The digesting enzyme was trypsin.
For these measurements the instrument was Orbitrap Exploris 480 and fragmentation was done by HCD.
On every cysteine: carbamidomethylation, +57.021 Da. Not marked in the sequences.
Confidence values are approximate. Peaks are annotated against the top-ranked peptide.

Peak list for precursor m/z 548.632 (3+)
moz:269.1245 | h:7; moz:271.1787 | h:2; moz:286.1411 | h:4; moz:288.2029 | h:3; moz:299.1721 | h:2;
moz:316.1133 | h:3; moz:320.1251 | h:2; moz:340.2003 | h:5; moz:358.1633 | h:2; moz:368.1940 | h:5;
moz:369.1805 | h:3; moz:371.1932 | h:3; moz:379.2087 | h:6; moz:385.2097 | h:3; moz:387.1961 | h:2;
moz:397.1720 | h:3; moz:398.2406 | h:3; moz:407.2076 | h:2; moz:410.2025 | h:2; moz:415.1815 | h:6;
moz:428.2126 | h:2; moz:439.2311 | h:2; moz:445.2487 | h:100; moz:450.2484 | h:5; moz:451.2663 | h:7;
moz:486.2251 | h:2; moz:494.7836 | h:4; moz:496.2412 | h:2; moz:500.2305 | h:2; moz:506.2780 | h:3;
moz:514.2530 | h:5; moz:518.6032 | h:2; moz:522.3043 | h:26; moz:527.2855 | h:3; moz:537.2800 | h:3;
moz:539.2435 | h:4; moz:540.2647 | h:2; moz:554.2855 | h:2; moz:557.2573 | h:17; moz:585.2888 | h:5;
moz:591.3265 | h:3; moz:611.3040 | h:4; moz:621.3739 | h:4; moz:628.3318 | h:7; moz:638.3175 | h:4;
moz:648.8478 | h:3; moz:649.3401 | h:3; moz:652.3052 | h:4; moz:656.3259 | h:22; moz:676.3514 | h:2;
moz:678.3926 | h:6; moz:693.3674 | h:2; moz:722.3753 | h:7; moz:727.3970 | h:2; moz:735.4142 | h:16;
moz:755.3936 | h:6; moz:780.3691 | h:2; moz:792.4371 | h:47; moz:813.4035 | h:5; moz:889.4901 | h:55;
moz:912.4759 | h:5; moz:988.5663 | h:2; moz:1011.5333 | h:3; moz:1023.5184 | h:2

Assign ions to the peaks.
y2: 288.2029
y3: 451.2663
y4: 522.3043
y5: 621.3739
y6: 678.3926
y7: 735.4142
y8: 792.4371
y9: 889.4901
y9++: 445.2487
y10: 988.5663
y10++: 494.7836
b4: 371.1932
b5: 500.2305
b6: 557.2573
b7: 656.3259
b8: 755.3936
b12: 1023.5184
y2-NH3: 271.1787
b6-H2O: 539.2435
b7-H2O: 638.3175
a7: 628.3318
a8: 727.3970
int. PGGG: 269.1245
int. EGV: 286.1411
int. EEG: 316.1133
int. VEE: 358.1633
int. PGGGV: 368.1940
int. EGVV: 385.2097
int. VEEG: 415.1815
int. PGGGVA: 439.2311

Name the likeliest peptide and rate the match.
1) AAVEEGVVPGGGVAYIR (99%)
Apparently also in the isolation window: LLKDQNDEIKVLQDSAFGR, 4+, precursor 548.04. Ions: y3 379.2087, y4 450.2484, y5 537.2800, y6 652.3052, y7 780.3691